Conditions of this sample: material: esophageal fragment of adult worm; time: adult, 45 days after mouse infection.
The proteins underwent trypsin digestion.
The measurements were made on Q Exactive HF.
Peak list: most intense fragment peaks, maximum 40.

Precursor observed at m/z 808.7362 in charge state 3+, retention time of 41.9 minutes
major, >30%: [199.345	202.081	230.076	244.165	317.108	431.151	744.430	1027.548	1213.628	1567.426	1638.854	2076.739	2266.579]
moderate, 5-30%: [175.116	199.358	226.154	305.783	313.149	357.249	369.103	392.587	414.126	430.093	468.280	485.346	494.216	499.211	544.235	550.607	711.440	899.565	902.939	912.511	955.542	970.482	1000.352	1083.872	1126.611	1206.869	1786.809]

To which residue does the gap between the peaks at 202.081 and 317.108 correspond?
Subtraction gives 115.027, which matches the residue mass of aspartate (D) (115.027).

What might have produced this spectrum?
SNDNINQPTNLSVDSNPEKLPK (confident, 99%)

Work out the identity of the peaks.
202.081	b2
226.154	y2-H2O
230.076	int. ND
244.165	y2
313.149	int. PTN
317.108	b3
357.249	y3
414.126	b4-NH3
431.151	b4
468.280	int. PEKL
485.346	y4
544.235	b5
711.440	y6
912.511	y8
1027.548	y9
1126.611	y10
1213.628	y11
1638.854	y15

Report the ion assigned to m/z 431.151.
m/z 431.151 is labelled b4, which refers to the first 4 residues (SNDN), charge 1+.

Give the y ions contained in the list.
y2, y3, y4, y6, y8, y9, y10, y11 and y15.